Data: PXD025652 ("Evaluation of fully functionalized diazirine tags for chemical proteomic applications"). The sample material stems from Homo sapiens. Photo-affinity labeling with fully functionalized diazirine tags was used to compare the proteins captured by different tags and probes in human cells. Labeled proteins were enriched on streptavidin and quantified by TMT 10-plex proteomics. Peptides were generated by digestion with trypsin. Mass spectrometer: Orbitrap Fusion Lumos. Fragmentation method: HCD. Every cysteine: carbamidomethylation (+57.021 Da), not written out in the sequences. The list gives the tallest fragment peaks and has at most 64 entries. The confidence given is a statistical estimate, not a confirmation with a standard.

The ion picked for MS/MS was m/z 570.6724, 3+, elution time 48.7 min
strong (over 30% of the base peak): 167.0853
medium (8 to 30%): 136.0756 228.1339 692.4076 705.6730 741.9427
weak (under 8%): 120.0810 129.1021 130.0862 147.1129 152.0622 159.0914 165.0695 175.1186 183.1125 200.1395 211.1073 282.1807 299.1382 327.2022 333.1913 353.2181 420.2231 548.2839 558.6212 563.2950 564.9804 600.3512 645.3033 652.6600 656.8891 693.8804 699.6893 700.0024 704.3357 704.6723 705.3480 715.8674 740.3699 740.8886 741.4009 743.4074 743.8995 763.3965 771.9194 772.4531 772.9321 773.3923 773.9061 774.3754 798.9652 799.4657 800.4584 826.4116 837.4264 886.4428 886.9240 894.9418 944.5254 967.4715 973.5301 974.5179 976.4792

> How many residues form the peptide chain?
Number of residues: 16.

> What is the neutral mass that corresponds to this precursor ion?
Neutral mass: 1708.995 Da; formula: (m/z − 1.00728) × 3.

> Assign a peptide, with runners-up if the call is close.
LNVAIVRPSIVGASWK - 99%

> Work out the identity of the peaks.
* 147.11 = y1+
* 333.19 = y2+
* 420.22 = y3+
* 548.28 = y5+
* 944.53 = y9+
* 600.35 = y11++
* 656.89 = y12++
* 692.41 = y13++
* 741.94 = y14++
* 798.97 = y15++
* 228.13 = b2+
* 327.20 = b3+
* 129.10 = y1-H2O+
* 130.09 = y1-NH3+
* 743.41 = y7-NH3+
* 211.11 = b2-NH3+
* 200.14 = a2+
* 159.09 = W immonium
* 799.47 = y15++ 13C

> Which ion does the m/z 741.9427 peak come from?
mz=741.9427; ion=y14++; description=the last 14 residues (VAIVRPSIVGASWK), charge 2+

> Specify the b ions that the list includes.
b2 and b3.

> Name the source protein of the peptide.
Fatty acyl-CoA reductase 1 (FAR1, Q8WVX9), residues 222 to 237.